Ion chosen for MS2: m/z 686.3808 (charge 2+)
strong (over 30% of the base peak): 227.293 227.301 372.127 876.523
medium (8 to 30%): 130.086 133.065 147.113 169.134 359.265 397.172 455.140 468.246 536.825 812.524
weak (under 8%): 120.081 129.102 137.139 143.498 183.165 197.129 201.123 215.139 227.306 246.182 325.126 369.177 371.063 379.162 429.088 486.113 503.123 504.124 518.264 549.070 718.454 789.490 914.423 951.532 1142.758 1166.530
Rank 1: (-17.03)-QTSPVSAM(+15.99)LVLVK, probability 99%
Molecular formula: C61H106N14O19S | Explained intensity: 30% | Cleavages seen: 9 of 12 | Species: Homo sapiens | Precursor neutral mass: 1370.747 Da
Matched peaks: y(1) (147.113) | y(2) (246.182) | y(3) (359.265) | y(6) (718.454) | y(7) (789.490) | y(8) (876.523) | y(10)(2+) (536.825) | b(4) (397.172) | b(9) (914.423) | y(1)-H2O (129.102) | y(1)-NH3 (130.086) | y(8)-CH4SO (812.524) | b(4)-H2O (379.162) | a(4) (369.177)

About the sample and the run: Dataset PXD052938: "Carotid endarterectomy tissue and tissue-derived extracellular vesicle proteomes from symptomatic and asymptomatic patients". Taxon: Homo sapiens. Digestion: trypsin. Run on Orbitrap Exploris 480, fragmented with HCD.